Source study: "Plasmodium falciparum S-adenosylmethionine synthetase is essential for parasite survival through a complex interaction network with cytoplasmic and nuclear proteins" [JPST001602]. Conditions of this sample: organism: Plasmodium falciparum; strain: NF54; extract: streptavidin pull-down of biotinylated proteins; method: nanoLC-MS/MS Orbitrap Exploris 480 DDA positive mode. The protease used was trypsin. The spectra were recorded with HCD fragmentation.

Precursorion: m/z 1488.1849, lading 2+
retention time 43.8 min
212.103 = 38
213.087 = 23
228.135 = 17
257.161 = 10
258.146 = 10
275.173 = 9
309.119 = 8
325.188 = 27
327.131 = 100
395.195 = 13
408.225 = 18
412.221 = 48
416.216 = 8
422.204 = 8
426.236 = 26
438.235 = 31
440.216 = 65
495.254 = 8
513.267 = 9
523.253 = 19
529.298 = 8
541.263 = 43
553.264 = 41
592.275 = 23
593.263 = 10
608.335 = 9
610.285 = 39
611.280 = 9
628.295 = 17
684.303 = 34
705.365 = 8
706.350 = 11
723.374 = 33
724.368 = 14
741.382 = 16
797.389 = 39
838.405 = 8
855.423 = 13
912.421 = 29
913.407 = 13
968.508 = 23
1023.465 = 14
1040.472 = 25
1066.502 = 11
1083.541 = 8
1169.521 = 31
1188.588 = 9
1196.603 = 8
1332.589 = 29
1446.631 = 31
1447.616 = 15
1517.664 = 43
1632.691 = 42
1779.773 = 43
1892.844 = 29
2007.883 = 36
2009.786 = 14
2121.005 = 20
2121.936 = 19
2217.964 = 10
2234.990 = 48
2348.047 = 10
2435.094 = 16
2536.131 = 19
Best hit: DPNITSINLDLFDANYEQDLMDYQK
Reliability: 99%
Monoisotopic mass: 2974.3542 Da
Error: +0.3 ppm
Explained intensity: 81%
Bond coverage: 22 of 24
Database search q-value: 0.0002
Precursor neutral mass: 2974.355 Da
Assignments: 275.173 y2 +QK | 438.235 y3 +Y | 553.264 y4 +D | 684.303 y5 +M | 797.389 y6 +L | 912.421 y7 +D | 1040.472 y8 +Q | 1169.521 y9 +E | 1332.589 y10 +Y | 1446.631 y11 +N | 1517.664 y12 +A | 1632.691 y13 +D | 1779.773 y14 +F | 1892.844 y15 +L | 2007.883 y16 +D | 2234.990 y18 +NL | 2435.094 y20 +SI | 213.087 b2 +DP | 327.131 b3 +N | 440.216 b4 +I | 541.263 b5 +T | 628.295 b6 +S | 741.382 b7 +I | 855.423 b8 +N | 968.508 b9 +L | 1083.541 b10 +D | 257.161 y2-H2O | 258.146 y2-NH3 | 2217.964 y18-NH3 | 309.119 b3-H2O | 422.204 b4-H2O | 523.253 b5-H2O | 610.285 b6-H2O | 723.374 b7-H2O | 838.405 b8-NH3 | 1066.502 b10-NH3 | 412.221 a4 | 513.267 a5 | 212.103 int. PN | 228.135 int. NI | 325.188 int. PNI | 416.216 int. NITS | 426.236 int. PNIT